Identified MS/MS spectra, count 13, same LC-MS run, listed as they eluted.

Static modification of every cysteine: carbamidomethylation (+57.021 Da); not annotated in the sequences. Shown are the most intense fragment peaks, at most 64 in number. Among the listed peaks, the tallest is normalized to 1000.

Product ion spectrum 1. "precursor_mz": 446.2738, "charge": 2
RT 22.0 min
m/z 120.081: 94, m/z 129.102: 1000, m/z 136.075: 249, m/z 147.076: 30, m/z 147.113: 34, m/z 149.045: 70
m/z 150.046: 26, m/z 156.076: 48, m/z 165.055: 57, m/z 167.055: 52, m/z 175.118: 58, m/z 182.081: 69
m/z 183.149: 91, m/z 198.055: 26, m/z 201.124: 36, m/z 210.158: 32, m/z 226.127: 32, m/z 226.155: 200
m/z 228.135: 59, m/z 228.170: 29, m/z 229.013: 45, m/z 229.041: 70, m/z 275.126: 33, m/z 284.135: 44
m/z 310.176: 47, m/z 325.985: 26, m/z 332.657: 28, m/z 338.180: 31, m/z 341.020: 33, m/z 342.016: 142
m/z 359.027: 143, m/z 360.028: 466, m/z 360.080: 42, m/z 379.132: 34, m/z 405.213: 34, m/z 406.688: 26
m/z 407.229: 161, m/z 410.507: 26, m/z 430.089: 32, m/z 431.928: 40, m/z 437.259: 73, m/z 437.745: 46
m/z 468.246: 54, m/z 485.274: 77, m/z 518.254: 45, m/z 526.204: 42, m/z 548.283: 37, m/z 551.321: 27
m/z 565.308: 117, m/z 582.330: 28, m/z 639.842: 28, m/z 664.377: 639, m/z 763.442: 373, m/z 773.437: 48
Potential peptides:
1. KVVQVYR, 99%
Fragment assignments:
y1: 175.118
y2: 338.180
y4: 565.308
y5: 664.377
y6: 763.442
b2: 228.170
y4-17: 548.283
b2-18: 210.158
immonium Y: 136.075

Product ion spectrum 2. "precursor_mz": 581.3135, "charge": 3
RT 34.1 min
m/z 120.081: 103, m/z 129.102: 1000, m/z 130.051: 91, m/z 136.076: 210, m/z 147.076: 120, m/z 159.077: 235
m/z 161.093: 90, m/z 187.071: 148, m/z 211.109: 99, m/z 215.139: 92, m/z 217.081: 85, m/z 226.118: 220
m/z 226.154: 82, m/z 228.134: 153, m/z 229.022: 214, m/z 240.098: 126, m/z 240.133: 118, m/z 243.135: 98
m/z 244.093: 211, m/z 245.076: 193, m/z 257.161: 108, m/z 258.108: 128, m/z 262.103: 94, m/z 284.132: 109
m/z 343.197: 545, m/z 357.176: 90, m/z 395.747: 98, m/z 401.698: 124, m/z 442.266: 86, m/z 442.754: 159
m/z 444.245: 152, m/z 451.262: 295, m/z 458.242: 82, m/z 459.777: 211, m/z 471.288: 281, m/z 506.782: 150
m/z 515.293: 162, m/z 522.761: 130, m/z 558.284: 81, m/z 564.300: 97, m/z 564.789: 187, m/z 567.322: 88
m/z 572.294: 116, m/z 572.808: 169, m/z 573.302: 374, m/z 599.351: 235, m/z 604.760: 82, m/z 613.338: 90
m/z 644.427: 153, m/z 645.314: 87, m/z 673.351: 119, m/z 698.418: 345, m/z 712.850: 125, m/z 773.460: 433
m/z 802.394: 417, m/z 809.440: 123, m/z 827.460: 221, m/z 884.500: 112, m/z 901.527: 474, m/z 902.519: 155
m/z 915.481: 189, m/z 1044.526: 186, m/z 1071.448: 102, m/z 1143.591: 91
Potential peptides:
1. KKAESEELEVQKPQV, 99%
Fragment assignments:
y3: 343.197
y4: 471.288
y5: 599.351
y6: 698.418
y7: 827.460
b2(2+): 129.102
b6: 673.351
b7: 802.394
b7(2+): 401.698
b8: 915.481
b8(2+): 458.242
b9: 1044.526
b9(2+): 522.761
b10: 1143.591
b10(2+): 572.294
y2-18: 228.134
y7-18: 809.440
int. EVQ: 357.176

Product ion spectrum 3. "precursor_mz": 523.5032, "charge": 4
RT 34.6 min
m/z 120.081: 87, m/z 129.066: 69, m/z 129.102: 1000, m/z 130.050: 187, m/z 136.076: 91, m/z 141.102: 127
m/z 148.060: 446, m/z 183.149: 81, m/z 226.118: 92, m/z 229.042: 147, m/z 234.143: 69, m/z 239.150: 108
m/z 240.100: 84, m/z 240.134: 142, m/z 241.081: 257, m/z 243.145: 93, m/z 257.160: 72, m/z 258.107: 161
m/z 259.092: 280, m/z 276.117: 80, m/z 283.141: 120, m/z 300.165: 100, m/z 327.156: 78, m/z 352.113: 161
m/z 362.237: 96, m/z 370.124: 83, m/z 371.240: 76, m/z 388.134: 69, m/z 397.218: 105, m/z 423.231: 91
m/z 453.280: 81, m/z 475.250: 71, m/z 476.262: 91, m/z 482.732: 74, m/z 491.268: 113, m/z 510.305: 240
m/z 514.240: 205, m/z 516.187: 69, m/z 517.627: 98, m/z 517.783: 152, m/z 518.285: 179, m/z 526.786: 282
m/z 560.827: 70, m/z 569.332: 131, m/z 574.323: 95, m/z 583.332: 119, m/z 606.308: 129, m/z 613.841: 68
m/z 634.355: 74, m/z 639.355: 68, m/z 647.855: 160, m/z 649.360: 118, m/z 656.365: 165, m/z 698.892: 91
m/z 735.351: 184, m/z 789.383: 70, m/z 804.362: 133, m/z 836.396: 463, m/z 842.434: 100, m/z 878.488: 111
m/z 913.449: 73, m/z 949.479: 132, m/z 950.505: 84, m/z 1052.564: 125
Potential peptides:
1. KQPCPSESDIITEEDKSK, 90%
Fragment assignments:
y2: 234.143
y3: 362.237
y5: 606.308
y6: 735.351
y7: 836.396
y8: 949.479
y8(2+): 475.250
y14(2+): 789.383
b2: 257.160
b4: 514.240
y1-18: 129.102
b2-18: 239.150
b2-17: 240.134
b2-18(2+): 120.081

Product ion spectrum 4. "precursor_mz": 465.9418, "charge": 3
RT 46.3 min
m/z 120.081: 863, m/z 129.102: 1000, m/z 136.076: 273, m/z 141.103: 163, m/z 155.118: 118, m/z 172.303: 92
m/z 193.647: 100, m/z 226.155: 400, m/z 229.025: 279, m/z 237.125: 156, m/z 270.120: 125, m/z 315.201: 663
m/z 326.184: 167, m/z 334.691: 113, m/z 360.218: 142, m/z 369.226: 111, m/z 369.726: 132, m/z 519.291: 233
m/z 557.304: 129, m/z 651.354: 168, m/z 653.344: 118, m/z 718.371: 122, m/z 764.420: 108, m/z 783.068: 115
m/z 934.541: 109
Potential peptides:
1. KLQHGSILGFPKA, 90%
Fragment assignments:
y3: 315.201
y5: 519.291
b6: 651.354
b6(2+): 326.184
b9: 934.541
immonium F: 120.081

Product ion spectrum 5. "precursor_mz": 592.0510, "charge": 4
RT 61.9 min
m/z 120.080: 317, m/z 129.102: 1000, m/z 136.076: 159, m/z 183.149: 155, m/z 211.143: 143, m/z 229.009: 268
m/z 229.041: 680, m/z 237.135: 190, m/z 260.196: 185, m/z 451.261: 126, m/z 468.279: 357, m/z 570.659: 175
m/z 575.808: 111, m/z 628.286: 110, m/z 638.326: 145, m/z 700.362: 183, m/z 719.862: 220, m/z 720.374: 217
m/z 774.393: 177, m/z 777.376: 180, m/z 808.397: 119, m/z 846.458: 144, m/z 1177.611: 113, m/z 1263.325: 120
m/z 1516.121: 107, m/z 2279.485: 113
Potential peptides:
1. KEPIVGSTDYGKDEDSAEALLK, 90%
Fragment assignments:
y2: 260.196
y8: 846.458
y13(2+): 719.862
y14(2+): 777.376
b4: 468.279
b12(2+): 638.326
y1-18: 129.102
b4-17: 451.261
immonium Y: 136.076

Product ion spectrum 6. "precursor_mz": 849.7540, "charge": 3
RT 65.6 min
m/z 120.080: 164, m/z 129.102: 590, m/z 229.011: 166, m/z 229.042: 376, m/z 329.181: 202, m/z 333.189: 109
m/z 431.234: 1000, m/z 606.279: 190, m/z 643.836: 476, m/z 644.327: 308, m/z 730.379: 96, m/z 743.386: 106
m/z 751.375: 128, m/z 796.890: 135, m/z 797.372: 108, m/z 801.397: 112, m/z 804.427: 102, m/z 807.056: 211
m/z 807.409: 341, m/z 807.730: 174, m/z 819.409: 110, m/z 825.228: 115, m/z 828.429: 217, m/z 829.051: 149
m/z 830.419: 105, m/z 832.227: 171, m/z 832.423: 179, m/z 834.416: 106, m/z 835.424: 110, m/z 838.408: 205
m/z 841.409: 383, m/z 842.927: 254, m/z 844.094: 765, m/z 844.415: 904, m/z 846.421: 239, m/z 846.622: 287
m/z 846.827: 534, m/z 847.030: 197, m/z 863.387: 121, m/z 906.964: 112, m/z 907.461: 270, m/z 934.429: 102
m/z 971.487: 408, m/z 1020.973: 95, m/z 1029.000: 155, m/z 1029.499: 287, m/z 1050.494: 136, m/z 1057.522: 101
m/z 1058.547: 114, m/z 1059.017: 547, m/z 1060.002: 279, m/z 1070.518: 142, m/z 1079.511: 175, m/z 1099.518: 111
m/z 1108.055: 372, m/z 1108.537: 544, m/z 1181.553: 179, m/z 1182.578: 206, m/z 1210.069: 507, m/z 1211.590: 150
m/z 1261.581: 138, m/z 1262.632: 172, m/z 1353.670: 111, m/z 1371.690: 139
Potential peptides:
1. KGFGTDEQAIVDVVANRSNDQRQ, 99%
Fragment assignments:
y3: 431.234
y11(2+): 643.836
y14(2+): 807.409
y15(2+): 842.927
y16(2+): 906.964
y17(2+): 971.487
y18(2+): 1029.000
y19(2+): 1079.511
y20(2+): 1108.055
y21(2+): 1181.553
y22(2+): 1210.069
y22(3+): 807.056
b3: 333.189
b6: 606.279
b8: 863.387
b9: 934.429
b12: 1261.581
b14(2+): 730.379
b20(2+): 1059.017
y9-18: 1070.518
y15-17(2+): 834.416
y20-17(2+): 1099.518
b10-18: 1029.499
b20-17(2+): 1050.494
prec-17(3+): 844.094
immonium F: 120.080

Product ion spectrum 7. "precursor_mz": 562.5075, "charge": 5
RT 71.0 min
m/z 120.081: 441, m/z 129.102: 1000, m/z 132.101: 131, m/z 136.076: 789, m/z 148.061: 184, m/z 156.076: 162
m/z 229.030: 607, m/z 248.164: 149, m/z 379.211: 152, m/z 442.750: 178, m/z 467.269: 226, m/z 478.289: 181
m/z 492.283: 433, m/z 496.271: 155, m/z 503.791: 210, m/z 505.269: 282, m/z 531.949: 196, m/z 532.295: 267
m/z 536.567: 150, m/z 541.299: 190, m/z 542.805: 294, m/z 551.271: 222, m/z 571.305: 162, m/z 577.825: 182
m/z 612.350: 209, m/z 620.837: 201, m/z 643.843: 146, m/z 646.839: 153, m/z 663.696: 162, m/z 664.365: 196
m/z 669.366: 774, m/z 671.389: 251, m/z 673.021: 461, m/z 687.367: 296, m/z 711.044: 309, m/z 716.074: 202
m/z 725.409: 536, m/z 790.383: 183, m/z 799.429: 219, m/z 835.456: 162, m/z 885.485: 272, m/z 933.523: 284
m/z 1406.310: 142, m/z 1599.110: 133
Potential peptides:
1. KDGRISVAGVTSSNVGYLAHAIHQVTK, 90%
Fragment assignments:
y2: 248.164
y5: 612.350
y8: 933.523
y8(2+): 467.269
y12(2+): 669.366
b9(2+): 442.750
b10(2+): 492.283
b11(2+): 542.805
y1-18: 129.102
b13-18(2+): 620.837
immonium Y: 136.076

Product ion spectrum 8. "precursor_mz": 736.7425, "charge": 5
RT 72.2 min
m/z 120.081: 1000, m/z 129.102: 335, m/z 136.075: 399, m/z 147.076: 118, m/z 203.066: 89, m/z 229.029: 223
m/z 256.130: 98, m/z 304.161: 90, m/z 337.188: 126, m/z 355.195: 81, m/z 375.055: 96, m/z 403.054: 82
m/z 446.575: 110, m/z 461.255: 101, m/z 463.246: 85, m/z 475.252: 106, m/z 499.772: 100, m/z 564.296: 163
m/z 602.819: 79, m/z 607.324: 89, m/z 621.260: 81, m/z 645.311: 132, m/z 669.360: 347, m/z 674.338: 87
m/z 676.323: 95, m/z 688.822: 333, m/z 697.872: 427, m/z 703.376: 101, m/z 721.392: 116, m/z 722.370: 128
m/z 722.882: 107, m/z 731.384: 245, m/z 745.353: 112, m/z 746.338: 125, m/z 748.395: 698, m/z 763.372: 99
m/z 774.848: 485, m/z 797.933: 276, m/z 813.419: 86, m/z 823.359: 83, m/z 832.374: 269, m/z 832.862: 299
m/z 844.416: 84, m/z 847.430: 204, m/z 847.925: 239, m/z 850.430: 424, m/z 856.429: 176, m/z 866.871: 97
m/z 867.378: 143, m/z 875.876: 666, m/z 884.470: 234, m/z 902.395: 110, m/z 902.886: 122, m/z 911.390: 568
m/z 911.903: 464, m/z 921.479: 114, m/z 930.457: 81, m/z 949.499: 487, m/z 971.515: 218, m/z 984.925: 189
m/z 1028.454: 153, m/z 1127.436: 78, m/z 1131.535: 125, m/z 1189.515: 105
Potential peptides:
1. KKYSDVEVPASVTGYSFASDGDSGTCSPLRHSFQ, 99%
Fragment assignments:
y1: 147.076
y5: 674.338
y7: 884.470
y8: 971.515
y9: 1131.535
y11(2+): 645.311
y12(2+): 688.822
y13(2+): 746.338
y14(2+): 774.848
y15(2+): 832.374
y16(2+): 875.876
y17(2+): 911.390
y18(2+): 984.925
y19(2+): 1028.454
b2(2+): 129.102
b6: 721.392
b7: 850.430
b8: 949.499
b8(2+): 475.252
b11(2+): 602.819
b14(2+): 731.384
b16(2+): 856.429
y15-18(2+): 823.359
y16-18(2+): 866.871
y16-17(2+): 867.378
y17-18(2+): 902.395
y17-17(2+): 902.886
b6-18: 703.376
b14-18(2+): 722.370
b14-17(2+): 722.882
b16-18(2+): 847.430
b16-17(2+): 847.925
int. SD: 203.066
int. PAS: 256.130
int. VPAS: 355.195
immonium F: 120.081
immonium Y: 136.075

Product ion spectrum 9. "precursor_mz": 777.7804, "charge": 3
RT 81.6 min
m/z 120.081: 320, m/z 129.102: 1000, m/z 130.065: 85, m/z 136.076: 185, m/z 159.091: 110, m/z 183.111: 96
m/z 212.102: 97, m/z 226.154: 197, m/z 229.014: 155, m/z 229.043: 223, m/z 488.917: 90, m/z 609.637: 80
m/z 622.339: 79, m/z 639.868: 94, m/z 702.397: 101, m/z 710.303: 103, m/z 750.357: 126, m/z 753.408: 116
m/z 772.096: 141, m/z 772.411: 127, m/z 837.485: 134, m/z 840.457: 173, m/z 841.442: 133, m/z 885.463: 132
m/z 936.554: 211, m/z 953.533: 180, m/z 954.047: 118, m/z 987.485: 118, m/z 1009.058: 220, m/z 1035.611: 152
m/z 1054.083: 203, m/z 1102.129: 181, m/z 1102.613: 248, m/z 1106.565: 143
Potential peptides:
1. KPTVIISQEGDKVVIRTLSTF, 90%
Fragment assignments:
y7: 837.485
y8: 936.554
y9: 1035.611
y11(2+): 639.868
y15(2+): 840.457
y17(2+): 953.533
y20(2+): 1102.129
b2: 226.154
prec-17(3+): 772.096
immonium F: 120.081

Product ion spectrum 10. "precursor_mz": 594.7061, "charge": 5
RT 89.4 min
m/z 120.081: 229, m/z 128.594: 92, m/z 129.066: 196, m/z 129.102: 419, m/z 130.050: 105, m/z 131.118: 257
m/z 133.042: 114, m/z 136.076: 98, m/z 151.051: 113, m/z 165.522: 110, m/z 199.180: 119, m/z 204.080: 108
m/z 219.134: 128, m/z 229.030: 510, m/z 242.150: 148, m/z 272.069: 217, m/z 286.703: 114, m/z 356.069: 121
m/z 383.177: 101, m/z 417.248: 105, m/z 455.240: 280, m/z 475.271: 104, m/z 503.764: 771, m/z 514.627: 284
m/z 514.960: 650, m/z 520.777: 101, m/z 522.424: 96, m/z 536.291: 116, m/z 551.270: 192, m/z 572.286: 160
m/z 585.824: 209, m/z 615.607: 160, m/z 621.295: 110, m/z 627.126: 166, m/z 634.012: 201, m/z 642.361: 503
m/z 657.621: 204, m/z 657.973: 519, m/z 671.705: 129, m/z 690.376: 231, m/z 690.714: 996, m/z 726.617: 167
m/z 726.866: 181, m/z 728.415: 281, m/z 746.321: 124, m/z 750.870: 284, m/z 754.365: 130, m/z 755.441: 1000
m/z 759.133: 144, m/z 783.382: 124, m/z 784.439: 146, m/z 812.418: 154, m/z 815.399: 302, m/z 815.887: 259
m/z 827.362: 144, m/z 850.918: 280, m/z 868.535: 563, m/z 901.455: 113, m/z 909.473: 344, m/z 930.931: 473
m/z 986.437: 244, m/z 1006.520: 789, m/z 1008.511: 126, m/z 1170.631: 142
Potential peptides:
1. KLVDWIILQCAEDIEHPPPGRAHFQ, 90%
Fragment assignments:
y7: 812.418
y8: 909.473
y8(2+): 455.240
y9: 1006.520
y9(2+): 503.764
y10(2+): 572.286
y13(2+): 750.870
y14(2+): 815.399
y15(2+): 850.918
y16(2+): 930.931
b5: 642.361
b6: 755.441
b7: 868.535
y1-18: 129.066
y1-17: 130.050
y17-17(2+): 986.437
int. LQ: 242.150
immonium F: 120.081
immonium C(cam): 133.042

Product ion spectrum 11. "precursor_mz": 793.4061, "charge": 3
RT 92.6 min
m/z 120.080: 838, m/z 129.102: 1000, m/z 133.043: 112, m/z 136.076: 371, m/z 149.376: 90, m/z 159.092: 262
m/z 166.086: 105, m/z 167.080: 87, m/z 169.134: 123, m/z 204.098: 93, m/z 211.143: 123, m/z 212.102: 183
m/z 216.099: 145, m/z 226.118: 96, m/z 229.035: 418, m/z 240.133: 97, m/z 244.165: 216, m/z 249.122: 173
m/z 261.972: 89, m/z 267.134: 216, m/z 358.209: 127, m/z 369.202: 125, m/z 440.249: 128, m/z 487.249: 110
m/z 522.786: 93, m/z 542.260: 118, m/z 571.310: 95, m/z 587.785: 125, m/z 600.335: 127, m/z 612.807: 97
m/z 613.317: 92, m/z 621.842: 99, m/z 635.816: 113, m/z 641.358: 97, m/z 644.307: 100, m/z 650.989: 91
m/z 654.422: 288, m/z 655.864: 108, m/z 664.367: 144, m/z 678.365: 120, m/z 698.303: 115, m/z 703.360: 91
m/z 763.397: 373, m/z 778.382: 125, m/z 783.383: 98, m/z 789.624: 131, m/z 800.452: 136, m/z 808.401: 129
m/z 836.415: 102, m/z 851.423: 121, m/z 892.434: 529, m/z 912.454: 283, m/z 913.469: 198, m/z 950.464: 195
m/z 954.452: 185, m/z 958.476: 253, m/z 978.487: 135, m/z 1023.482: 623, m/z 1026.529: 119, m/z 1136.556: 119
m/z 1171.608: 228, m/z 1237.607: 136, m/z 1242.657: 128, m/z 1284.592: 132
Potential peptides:
1. KNKGIIWGEDTLMEYLENPK, 99%
Fragment assignments:
y2: 244.165
y3: 358.209
y4: 487.249
y5: 600.335
y6: 763.397
y7: 892.434
y8: 1023.482
y9: 1136.556
y10: 1237.607
b6: 654.422
b10(2+): 571.310
b11: 1242.657
b12(2+): 678.365
b14(2+): 808.401
y1-18: 129.102
b2-17: 226.118
b11-17(2+): 613.317
immonium Y: 136.076
immonium W: 159.092

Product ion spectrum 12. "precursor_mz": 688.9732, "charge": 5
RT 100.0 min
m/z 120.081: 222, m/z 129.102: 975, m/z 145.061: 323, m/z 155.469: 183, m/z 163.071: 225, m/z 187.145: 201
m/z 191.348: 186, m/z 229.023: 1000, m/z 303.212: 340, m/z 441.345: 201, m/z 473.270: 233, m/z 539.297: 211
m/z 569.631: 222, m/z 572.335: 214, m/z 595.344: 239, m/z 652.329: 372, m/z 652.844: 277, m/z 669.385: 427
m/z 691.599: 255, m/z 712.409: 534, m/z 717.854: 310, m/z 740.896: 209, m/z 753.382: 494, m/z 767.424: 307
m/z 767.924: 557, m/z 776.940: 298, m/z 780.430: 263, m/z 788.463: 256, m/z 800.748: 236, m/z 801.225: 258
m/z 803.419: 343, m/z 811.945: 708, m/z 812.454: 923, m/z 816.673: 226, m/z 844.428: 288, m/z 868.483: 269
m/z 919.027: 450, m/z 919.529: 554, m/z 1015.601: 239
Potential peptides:
1. KGGGVNEFGKTDLMAVTLAQSLAHNIGIISDKR, 90%
Fragment assignments:
y2: 303.212
y7: 788.463
y9: 1015.601
y13(2+): 712.409
y15(2+): 811.945
y16(2+): 868.483
y17(2+): 919.027
b13(2+): 652.329
b14(2+): 717.854
b15(2+): 753.382
y14-18(2+): 767.424
y14-17(2+): 767.924
b17-18(2+): 844.428
immonium F: 120.081
y15(2+) 13C: 812.454
y17(2+) 13C: 919.529

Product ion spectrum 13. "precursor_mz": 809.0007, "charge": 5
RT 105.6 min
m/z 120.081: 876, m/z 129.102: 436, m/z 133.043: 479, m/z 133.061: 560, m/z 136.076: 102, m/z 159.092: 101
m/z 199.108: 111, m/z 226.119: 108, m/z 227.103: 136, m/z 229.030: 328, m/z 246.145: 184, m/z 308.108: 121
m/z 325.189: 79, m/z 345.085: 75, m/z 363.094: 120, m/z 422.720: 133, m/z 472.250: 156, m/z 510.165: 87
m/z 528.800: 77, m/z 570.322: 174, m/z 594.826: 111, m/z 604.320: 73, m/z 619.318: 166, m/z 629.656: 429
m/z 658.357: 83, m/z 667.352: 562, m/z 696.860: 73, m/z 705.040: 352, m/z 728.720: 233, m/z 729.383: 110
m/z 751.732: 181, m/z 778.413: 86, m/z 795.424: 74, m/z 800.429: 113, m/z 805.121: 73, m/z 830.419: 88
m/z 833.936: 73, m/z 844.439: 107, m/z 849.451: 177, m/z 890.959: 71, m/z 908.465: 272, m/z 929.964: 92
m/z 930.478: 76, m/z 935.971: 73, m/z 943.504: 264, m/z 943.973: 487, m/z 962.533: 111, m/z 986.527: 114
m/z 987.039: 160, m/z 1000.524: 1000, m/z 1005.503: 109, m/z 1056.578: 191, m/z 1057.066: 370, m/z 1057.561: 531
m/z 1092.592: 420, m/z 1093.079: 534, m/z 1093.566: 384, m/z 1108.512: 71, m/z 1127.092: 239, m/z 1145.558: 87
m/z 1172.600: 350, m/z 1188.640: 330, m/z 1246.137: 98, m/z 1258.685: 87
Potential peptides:
1. KEAPDGCPDHVLRALGVALLACFCSDPELAAHPQVLN, 90%
Fragment assignments:
y1: 133.061
y2: 246.145
y5: 570.322
y7: 778.413
y8: 849.451
y9: 962.533
y11: 1188.640
y11(2+): 594.826
b15(2+): 830.419
b17(2+): 908.465
b18(2+): 943.973
b18(3+): 629.656
b19(2+): 1000.524
b19(3+): 667.352
b20(2+): 1057.066
b20(3+): 705.040
b21(2+): 1092.592
b21(3+): 728.720
b22(2+): 1172.600
b23(2+): 1246.137
int. PE-28: 199.108
int. PQ: 226.119
int. PE: 227.103
int. CF: 308.108
int. PQV: 325.189
int. CSD-18: 345.085
int. CSD: 363.094
int. FCSD: 510.165
int. PELAAH: 619.318
immonium F: 120.081
immonium C(cam): 133.043
b20(2+) 13C: 1057.561

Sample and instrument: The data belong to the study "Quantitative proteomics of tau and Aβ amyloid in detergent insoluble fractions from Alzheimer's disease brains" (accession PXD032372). The sample material stems from Homo sapiens. Experimental condition: material: frontal cortex; clinical group: Alzheimer's disease. Digestion protease: Lys-N. The peptide ions were fragmented by HCD; the mass spectrometer was Orbitrap Eclipse.